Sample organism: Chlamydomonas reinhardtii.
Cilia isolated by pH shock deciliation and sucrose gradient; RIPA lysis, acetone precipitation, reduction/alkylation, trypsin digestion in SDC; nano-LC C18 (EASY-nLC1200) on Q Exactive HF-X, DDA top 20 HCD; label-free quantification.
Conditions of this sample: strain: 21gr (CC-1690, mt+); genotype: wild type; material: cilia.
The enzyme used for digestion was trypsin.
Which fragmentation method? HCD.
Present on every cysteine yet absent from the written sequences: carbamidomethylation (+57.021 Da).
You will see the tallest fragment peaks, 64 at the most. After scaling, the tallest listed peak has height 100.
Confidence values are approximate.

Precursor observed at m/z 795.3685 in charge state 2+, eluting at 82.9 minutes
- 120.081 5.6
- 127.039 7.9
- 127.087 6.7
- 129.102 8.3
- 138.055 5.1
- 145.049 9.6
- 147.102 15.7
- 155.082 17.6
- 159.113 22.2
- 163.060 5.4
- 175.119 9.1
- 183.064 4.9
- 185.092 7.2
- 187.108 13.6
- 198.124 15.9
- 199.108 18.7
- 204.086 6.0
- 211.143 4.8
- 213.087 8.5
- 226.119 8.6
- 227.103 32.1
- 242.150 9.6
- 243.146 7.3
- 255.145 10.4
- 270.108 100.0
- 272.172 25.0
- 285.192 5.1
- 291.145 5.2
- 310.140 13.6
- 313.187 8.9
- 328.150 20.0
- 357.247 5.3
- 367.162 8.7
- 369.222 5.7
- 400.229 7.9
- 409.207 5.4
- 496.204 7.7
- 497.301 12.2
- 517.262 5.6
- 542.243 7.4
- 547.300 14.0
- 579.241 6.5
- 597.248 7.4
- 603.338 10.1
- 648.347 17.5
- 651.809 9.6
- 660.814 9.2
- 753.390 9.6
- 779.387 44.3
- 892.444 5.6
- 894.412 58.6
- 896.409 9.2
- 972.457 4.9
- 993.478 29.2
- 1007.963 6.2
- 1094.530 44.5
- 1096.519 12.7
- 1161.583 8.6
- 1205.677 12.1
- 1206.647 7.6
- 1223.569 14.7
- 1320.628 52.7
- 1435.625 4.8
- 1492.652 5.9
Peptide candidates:
1. PGDPETVDMTFQPR: 0.99
Modified residues: none
Calculated mass: 1588.7192 Da
Precursor error: +2.1 ppm
Bond coverage: 13 of 13
Ions assigned: 120.081 is imm F; 127.087 is a(2); 155.082 is b(2); 175.119 is y(1); 185.092 is int. DP-CO; 198.124 is int. QP-CO; 199.108 is int. PE-CO; 213.087 is int. DP; 226.119 is int. QP; 227.103 is int. PE; 255.145 is y(2)-NH3; 270.108 is b(3); 272.172 is y(2); 310.140 is int. PET-H2O; 328.150 is int. PET; 367.162 is b(4); 400.229 is y(3); 496.204 is b(5); 542.243 is int. PETVD; 547.300 is y(4); 579.241 is b(6)-H2O; 597.248 is b(6); 648.347 is y(5); 651.809 is y(11)-H2O^2+; 660.814 is y(11)^2+; 779.387 is y(6); 894.412 is y(7); 993.478 is y(8); 1094.530 is y(9); 1223.569 is y(10); 1320.628 is y(11); 1492.652 is y(13)